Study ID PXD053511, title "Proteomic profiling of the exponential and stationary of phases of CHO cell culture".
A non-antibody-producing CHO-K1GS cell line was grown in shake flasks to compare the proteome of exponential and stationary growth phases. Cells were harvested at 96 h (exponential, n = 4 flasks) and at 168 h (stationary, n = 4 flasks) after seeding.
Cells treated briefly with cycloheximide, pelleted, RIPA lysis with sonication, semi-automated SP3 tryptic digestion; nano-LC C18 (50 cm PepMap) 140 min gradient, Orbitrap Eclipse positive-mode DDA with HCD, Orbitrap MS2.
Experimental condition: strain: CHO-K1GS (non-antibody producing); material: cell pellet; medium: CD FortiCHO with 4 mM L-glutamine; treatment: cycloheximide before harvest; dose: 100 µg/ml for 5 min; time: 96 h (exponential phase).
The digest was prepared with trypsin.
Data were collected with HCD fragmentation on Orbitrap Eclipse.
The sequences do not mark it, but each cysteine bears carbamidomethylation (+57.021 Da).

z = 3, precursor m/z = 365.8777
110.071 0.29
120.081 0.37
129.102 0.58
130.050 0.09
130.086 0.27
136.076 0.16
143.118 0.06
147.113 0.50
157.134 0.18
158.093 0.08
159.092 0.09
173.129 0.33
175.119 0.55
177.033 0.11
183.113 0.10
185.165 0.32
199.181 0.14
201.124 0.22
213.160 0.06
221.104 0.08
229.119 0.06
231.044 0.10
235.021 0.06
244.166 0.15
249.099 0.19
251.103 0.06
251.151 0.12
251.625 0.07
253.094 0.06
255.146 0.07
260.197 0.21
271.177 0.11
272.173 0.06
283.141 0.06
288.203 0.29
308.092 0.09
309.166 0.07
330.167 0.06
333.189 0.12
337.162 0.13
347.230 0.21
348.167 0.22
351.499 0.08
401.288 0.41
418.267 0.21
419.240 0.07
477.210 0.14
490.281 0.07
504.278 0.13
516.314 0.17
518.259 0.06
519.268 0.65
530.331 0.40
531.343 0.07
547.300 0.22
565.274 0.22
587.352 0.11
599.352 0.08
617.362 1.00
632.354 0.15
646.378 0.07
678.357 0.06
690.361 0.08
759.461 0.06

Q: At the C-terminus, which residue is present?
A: Lysine, K.

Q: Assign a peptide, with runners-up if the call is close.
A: AQHLDLASLK (prob. 99%)

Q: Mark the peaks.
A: 110.071 (immonium H), 129.102 (y1-H2O), 130.086 (y1-NH3), 147.113 (y1), 201.124 (y4-NH3^2), 260.197 (y2), 283.141 (b5^2), 309.166 (a3), 337.162 (b3), 347.230 (y3), 418.267 (y4), 504.278 (y9-NH3^2), 565.274 (b5), 646.378 (y6), 678.357 (b6), 759.461 (y7)

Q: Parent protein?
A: NADP-retinol dehydrogenase (Rdh13, A0A9J7GK21), residues 93 to 102.

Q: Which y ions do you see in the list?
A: y1, y2, y3, y4, y6 and y7.

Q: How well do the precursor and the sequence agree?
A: Calculation gives m/z 365.8767, hence an error of +2.6 ppm.

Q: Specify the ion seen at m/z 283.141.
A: That's b5^2 at m/z 283.141, in other words the first 5 residues (AQHLD), charge 2+.